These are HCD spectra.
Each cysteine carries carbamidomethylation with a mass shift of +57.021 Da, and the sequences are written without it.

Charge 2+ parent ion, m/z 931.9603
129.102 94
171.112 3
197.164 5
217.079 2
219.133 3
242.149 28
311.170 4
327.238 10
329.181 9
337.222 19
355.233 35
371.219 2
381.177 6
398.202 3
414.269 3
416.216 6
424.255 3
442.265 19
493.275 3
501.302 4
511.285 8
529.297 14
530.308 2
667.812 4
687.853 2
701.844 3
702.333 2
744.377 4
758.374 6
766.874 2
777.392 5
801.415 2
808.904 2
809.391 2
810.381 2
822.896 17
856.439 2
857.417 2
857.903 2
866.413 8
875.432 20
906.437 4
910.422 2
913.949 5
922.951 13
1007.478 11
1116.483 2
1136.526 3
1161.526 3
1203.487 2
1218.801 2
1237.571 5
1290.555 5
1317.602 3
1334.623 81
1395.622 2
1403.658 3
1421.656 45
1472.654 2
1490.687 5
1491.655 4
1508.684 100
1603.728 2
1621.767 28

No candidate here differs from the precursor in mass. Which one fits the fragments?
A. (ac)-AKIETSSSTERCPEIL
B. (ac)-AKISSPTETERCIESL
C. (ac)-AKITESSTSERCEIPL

B
Matches (b and y ions) = 6 for A, 20 for B and 6 for C.

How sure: 99%
Labelled peaks: 219.133 is y2, 777.392 is y6, 906.437 is y7, 1007.478 is y8, 1136.526 is y9, 1237.571 is y10, 1334.623 is y11, 667.812 is y11²⁺, 1421.656 is y12, 1508.684 is y13, 1621.767 is y14, 875.432 is y15²⁺, 242.149 is b2, 355.233 is b3, 442.265 is b4, 529.297 is b5, 856.439 is b8, 758.374 is b13²⁺, 822.896 is b14²⁺, 866.413 is b15²⁺, 1317.602 is y11-NH3, 1490.687 is y13-H2O, 1491.655 is y13-NH3, 337.222 is b3-H2O, 424.255 is b4-H2O, 511.285 is b5-H2O, 857.903 is b15-NH3²⁺, 327.238 is a3, 414.269 is a4, 501.302 is a5, 922.951 is parent-H2O²⁺, 217.079 is int. ES